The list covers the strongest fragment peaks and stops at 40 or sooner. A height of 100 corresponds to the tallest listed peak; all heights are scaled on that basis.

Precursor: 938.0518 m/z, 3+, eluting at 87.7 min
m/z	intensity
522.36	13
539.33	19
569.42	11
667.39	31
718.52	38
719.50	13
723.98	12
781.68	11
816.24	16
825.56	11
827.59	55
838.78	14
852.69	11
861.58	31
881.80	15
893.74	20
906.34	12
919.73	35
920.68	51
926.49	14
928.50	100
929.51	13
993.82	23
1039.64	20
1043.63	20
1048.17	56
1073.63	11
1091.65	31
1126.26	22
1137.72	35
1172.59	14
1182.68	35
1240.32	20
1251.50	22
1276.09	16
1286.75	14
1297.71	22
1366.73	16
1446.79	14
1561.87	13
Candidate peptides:
1. FADDLRPLDENC[Carbamidomethyl]DC[Carbamidomethyl]YTC[Carbamidomethyl]QNYSR | 99%
Molecular formula: C115H170N34O43S3; Calculated monoisotopic mass: 2811.1323 Da; Mass error: +0.4 ppm; Bonds covered: 16 of 21; From protein: Queuine tRNA-ribosyltransferase (tgt, A6QHI1); Species: Staphylococcus aureus
Fragment ions: y4 539.33 | y5 667.39 | y6 827.59 | y7 928.50 | y8 1091.65 | y9 1251.50 | y10 1366.73 | y16++ 1048.17 | y17++ 1126.26 | y18++ 1182.68 | y19++ 1240.32 | y20++ 1297.71 | b6 718.52 | b9 1043.63 | b10 1172.59 | b11 1286.75 | b12 1446.79 | b12++ 723.98 | b13 1561.87 | b13++ 781.68 | b14++ 861.58 | b16++ 993.82 | b18++ 1137.72 | b20++ 1276.09 | b14-H2O++ 852.69 | b9++ or y4-NH3 522.36 | b17++ or y8-H2O 1073.63 | b6 isotope 719.50 | y7 isotope 929.51

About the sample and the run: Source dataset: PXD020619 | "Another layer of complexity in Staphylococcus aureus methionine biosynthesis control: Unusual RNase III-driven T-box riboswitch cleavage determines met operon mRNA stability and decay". The sample derives from Staphylococcus aureus subsp. aureus str. Newman. The enzyme used for digestion was trypsin. Fragmentation by CID. Fragment masses are of low resolution, good to about 0.5 m/z.